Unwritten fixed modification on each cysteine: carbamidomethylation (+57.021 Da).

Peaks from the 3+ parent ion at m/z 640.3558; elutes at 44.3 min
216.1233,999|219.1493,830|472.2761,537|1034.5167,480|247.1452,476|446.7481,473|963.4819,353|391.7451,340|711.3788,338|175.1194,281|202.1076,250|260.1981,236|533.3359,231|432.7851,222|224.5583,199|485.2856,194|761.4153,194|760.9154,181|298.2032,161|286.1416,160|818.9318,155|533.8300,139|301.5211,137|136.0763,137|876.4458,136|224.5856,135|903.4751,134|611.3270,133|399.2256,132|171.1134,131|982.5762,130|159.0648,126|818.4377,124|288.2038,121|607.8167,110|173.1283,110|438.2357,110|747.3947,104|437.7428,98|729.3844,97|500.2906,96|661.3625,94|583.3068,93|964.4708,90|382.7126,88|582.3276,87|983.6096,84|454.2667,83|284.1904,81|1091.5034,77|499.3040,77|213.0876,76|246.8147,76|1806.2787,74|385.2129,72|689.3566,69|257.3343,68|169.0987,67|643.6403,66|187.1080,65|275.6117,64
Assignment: LGLDVTVLTDQPQAHRR (confidence 99%)
PTMs: none
Monoisotopic mass: 1918.0385 Da
Error: +3.7 ppm
Measured neutral mass: 1918.046 Da
Stretches of unproven order: T6-V7, L8-D10, P12-R16
Interpreted peaks: 175.1194 (y1), 382.7126 (y6++), 446.7481 (y7++), 611.3270 (y10++), 711.3788 (y12++), 760.9154 (y13++), 818.4377 (y14++), 903.4751 (y16++), 171.1134 (b2), 399.2256 (b4), 747.3947 (y6-NH3), 438.2357 (y7-NH3++), 761.4153 (y13++ 13C)

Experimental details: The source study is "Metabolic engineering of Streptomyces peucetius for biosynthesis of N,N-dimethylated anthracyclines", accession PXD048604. The biological material was derived from Streptomyces peucetius subsp. caesius. Peptides were produced with trypsin as the protease. Note that the data were acquired on Q Exactive HF with HCD fragmentation.